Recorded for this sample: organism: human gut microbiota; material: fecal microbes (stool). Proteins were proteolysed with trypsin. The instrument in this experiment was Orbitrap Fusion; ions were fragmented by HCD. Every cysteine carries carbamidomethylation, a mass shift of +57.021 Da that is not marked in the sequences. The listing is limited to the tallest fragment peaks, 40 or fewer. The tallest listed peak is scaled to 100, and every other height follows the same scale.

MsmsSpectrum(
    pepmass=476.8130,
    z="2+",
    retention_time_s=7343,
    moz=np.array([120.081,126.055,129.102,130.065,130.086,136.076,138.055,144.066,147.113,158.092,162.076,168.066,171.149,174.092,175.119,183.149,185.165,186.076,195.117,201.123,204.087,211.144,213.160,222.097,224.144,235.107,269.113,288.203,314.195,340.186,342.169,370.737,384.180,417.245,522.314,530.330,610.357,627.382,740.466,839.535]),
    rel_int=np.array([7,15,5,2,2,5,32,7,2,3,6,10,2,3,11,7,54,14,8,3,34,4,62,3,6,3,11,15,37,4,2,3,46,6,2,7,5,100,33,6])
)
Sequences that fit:
1. IVIPIELR [50%]
2. IVLPLELR [50%]
Mass alone cannot separate the I and L versions.
Measured neutral mass: 951.611 Da
Annotated peaks under the best match: [(175.119, "y1"), (288.203, "y2"), (417.245, "y3"), (530.330, "y4"), (627.382, "y5"), (314.195, "y5++"), (740.466, "y6"), (370.737, "y6++"), (839.535, "y7"), (213.160, "b2"), (158.092, "y1-NH3"), (610.357, "y5-NH3"), (185.165, "a2"), (183.149, "internal IP-CO"), (211.144, "internal IP"), (340.186, "internal PIE")]